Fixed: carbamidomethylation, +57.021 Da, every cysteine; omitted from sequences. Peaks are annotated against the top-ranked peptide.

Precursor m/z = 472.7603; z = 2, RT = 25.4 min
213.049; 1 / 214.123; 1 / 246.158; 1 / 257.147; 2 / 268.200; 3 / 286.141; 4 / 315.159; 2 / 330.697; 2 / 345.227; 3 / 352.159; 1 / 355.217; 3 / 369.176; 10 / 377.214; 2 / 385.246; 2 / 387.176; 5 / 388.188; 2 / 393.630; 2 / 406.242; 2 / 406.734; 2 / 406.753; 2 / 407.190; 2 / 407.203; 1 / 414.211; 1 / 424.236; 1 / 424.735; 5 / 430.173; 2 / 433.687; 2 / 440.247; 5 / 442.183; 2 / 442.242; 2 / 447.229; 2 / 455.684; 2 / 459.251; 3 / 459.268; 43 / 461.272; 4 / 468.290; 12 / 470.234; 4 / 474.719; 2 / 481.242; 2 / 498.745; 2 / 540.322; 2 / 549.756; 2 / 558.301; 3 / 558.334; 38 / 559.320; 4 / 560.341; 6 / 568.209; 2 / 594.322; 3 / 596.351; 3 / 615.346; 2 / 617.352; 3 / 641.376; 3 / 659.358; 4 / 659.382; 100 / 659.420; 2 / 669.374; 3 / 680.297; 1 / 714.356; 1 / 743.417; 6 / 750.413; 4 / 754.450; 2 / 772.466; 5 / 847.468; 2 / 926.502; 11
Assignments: y6 = 659.38, y4 = 459.27, y5 = 558.33, b4-H2O = 369.18, y7 = 772.47, b3 = 286.14, y3 = 345.23, y6-H2O = 641.38, y4-NH3 = 442.24, y8-NH3++ = 406.73, y7-H2O = 754.45, y8-H2O++ = 406.24, y2 = 246.16
Suggested sequence: DGLTVNVAR
Match confidence: very high
Runners-up: none in contention
PTMs: none
Elemental formula: C39H69N13O14
Share of listed intensity explained: 60%
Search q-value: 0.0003
Source protein: Carboxypeptidase G2 (CCNA_01677, A0A0H3C8N3)

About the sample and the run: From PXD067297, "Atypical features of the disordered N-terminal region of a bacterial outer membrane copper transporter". The sample is from Caulobacter vibrioides NA1000. Sample details: strain: NA1000; medium: PYE. The peptides come from proteins digested with trypsin. Instrument used: timsTOF Pro.